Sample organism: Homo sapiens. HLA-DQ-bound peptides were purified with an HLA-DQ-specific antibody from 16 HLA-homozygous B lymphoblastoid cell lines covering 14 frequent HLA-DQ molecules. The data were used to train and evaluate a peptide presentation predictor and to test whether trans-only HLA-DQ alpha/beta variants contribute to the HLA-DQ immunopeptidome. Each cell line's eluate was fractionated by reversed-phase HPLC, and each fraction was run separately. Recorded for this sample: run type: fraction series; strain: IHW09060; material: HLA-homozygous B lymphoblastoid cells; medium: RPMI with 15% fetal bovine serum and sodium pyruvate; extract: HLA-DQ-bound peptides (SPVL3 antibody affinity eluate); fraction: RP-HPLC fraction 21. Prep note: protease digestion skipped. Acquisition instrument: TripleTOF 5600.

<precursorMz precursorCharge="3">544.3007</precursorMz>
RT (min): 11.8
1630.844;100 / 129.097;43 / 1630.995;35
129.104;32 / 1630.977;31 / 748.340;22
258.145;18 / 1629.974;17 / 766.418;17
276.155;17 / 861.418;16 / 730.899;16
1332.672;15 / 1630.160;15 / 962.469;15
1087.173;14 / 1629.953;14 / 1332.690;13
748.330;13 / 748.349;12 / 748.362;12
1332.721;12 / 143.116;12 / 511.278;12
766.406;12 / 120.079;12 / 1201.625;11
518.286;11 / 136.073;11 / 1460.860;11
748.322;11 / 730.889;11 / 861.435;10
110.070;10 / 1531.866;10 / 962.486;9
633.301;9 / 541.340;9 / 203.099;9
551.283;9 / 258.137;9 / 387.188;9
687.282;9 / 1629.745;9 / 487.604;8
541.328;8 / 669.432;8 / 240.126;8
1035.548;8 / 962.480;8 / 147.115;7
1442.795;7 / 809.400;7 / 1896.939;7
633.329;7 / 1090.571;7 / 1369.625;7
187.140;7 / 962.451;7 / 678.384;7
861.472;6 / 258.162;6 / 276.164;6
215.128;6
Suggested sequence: VAKLEKTIDDLEEK
Chance of being right: 99%
PTMs: none
Molecular formula: C71H123N17O26
Calculated monoisotopic mass: 1629.8825 Da
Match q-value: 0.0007
From protein: Tropomyosin alpha-4 chain (TPM4, P67936)
Location: 210-223
Protein's organism: Homo sapiens
Observed mass: 1629.880 Da
Residues whose order the peaks leave open: L4-E5
Annotated peaks:
147.115 → y(1)
276.155 → y(2)
203.099 → y(3)^2+
518.286 → y(4)
633.301 → y(5)
748.340 → y(6)
861.418 → y(7)
962.469 → y(8)
1090.571 → y(9)
1332.690 → y(11)
730.899 → y(12)^2+
487.604 → y(12)^3+
1531.866 → y(13)
766.418 → y(13)^2+
511.278 → y(13)^3+
541.340 → b(5)
669.432 → b(6)
678.384 → b(12)^2+
129.104 → y(1)-H2O
258.145 → y(2)-H2O
387.188 → y(3)-H2O
1201.625 → y(10)-H2O
1442.795 → y(12)-H2O
143.116 → a(2)